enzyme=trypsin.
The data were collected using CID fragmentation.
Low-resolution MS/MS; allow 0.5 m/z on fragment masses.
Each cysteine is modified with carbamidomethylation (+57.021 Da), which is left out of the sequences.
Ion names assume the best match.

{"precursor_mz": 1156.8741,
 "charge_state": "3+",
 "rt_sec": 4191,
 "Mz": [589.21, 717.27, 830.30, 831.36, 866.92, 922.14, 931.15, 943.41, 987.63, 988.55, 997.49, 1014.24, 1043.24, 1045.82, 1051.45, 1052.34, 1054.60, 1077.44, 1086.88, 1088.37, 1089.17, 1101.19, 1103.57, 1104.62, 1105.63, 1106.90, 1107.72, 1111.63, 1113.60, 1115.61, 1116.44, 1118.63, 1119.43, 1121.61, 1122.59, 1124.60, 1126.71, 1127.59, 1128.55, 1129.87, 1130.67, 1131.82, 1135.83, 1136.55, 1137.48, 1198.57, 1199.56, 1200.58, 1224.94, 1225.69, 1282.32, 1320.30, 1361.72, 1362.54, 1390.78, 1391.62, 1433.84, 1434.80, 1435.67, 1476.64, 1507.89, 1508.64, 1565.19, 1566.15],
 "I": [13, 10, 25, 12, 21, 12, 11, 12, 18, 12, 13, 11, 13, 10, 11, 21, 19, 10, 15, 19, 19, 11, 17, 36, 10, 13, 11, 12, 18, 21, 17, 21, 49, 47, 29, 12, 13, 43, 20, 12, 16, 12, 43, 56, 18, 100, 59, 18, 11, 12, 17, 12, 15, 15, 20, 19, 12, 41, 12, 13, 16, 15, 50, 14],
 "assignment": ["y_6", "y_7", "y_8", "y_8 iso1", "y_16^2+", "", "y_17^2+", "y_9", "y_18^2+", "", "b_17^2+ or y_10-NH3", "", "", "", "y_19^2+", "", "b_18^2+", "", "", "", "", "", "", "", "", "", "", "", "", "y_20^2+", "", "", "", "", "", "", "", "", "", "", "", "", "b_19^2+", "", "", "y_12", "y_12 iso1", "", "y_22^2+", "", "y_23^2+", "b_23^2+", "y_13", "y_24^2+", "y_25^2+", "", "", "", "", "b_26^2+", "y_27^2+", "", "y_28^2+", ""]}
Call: NPENFSGCDFAQQIQKENYPSAILQAQAGDK, 0.99
Elemental formula: C149H226N42O52S
Monoisotopic mass: 3467.6052 Da
Precursor mass error: -1.4 ppm
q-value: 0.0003
Neutral mass: 3467.600 Da
Residues the ladder does not order: N1-E3, F5-S6, F10-A11, K16-N18, P20-A22, Q27-K31